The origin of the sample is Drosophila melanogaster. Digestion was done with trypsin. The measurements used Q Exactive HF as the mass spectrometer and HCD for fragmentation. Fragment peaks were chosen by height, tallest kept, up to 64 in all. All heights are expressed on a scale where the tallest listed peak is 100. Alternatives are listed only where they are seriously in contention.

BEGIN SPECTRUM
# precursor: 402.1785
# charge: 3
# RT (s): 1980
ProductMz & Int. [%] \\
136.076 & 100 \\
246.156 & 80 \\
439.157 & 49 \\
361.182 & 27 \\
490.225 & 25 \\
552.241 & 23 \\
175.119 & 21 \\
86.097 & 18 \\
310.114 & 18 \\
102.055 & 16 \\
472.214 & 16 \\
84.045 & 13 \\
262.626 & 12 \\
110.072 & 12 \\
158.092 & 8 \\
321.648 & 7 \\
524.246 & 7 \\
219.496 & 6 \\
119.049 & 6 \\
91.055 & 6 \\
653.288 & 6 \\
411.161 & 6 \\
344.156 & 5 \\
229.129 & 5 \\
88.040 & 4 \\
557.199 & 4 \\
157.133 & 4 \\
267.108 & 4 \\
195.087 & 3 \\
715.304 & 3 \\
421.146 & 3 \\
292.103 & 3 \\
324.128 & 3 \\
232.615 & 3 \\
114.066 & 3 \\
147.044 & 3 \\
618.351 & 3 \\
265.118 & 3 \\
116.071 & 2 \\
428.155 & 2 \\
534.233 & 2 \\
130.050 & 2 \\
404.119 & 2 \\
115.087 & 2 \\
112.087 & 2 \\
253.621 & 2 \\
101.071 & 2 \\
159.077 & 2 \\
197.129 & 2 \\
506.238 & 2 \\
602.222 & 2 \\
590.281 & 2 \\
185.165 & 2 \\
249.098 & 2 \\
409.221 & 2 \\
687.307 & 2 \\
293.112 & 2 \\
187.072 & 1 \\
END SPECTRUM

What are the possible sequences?
DGHEIYEDAR (confidence 0.99)

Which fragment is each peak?
136.08 -> immonium Y; 246.16 -> y2; 439.16 -> b4; 361.18 -> y3; 490.23 -> y4; 552.24 -> b5; 175.12 -> y1; 86.10 -> immonium L/I; 310.11 -> b3; 102.06 -> immonium E; 472.21 -> y4-H2O; 84.05 -> immonium E-H2O; 110.07 -> immonium H; 158.09 -> y1-NH3; 524.25 -> a5; 653.29 -> y5; 411.16 -> a4; 344.16 -> y3-NH3; 229.13 -> y2-NH3; 88.04 -> a1; 267.11 -> int HE; 195.09 -> int GH; 715.30 -> b6; 421.15 -> b4-H2O; 292.10 -> b3-H2O; 324.13 -> int GHE; 265.12 -> int YE-CO; 534.23 -> b5-H2O; 112.09 -> immonium R-NH3; 159.08 -> int DA-CO; 249.10 -> int HE-H2O; 687.31 -> a6; 293.11 -> int YE; 187.07 -> int DA

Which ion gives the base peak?
The annotation at m/z 136.076 is immonium Y, which stands for the immonium ion of tyrosine.

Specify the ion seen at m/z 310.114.
The ion b3 gives the peak at m/z 310.114; it corresponds to the first 3 residues (DGH), charge 1+.

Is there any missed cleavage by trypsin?
None.

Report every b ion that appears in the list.
b3, b4, b5 and b6.